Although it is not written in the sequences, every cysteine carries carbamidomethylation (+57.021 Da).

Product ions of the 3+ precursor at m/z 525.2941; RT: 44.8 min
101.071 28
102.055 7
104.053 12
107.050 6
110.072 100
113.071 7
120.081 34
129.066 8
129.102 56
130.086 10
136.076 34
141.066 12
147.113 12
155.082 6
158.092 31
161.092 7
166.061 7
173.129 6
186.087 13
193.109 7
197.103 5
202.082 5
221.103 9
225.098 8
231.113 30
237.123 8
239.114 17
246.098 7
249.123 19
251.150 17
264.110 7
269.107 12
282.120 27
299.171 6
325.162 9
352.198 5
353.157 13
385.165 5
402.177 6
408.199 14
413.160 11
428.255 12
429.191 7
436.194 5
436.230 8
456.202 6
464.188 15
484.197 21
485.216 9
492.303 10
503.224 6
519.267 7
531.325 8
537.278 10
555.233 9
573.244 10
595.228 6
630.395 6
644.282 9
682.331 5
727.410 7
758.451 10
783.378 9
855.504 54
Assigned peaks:
* 147.113 = y1 +K
* 531.325 = y4 +ERV
* 630.395 = y5 +V
* 758.451 = y7 +GA
* 855.504 = y8 +P
* 428.255 = y8++
* 492.303 = y9++ +K
* 129.102 = y1-H2O
* 130.086 = y1-NH3
* 102.055 = a1
* 249.123 = a2
* 120.081 = F immonium
Shortlist:
1. EFNSIKPGAVERVK (prob. 90%)
Modified residues: none
Formula: C70H116N20O21
Precursor error: -1.2 ppm
Explained intensity: 27%
Bond coverage: 6 of 13
Protein match: APOBEC1 complementation factor (A1cf, Q5YD48)
Protein positions: 250-263
Organism: Mus musculus
Observed mass: 1572.860 Da
Order not shown by the fragments: E1-I5, G8-A9, E11-V13

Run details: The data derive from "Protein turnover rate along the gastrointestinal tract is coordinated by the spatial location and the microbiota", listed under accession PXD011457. Species: Mus musculus. Recorded for this sample: fraction: SAX fraction pH 11. Proteolytic enzyme: trypsin. The experiment used HCD for fragmentation.